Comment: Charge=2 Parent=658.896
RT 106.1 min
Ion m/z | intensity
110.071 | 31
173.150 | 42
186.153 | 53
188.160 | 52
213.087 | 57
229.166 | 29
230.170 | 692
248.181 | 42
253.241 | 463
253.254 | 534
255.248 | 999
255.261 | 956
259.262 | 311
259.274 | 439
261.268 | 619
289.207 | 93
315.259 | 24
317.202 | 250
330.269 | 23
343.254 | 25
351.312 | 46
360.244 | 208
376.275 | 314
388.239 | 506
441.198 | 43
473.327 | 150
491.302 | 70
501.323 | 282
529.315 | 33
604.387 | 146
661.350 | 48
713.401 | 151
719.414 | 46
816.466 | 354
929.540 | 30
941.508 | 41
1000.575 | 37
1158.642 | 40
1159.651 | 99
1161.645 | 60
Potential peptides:
1) (tmt)-SALPDLDK(tmt) (secure, 99%)
Theoretical neutral mass: 1315.7753 Da
Explained intensity: 40%
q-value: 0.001
From protein: DnaJ homolog subfamily C member 3 (MGAL_10B059876, A0A8B6BPW4)
Species: Mytilus galloprovincialis
Measured neutral mass: 1315.777 Da
Peaks accounted for: 376.275 is y(1) | 491.302 is y(2) | 604.387 is y(3) | 719.414 is y(4) | 816.466 is y(5) | 317.202 is b(1) | 388.239 is b(2) | 501.323 is b(3) | 713.401 is b(5) | 941.508 is b(7) | 289.207 is a(1) | 360.244 is a(2) | 473.327 is a(3) | 441.198 is internal-PDLD | 230.170 is intact tag

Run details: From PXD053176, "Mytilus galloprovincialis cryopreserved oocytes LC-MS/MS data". Sample organism: Mytilus galloprovincialis. Recorded for this sample: material: oocytes; multiplexed conditions: seawater control, DMSO 1.5 M, ethylene glycol 1.5 M, each cryoprotectant with flash freezing or monitored slow freezing; fraction: 4. Digest: trypsin. Instrument | LTQ Orbitrap Elite.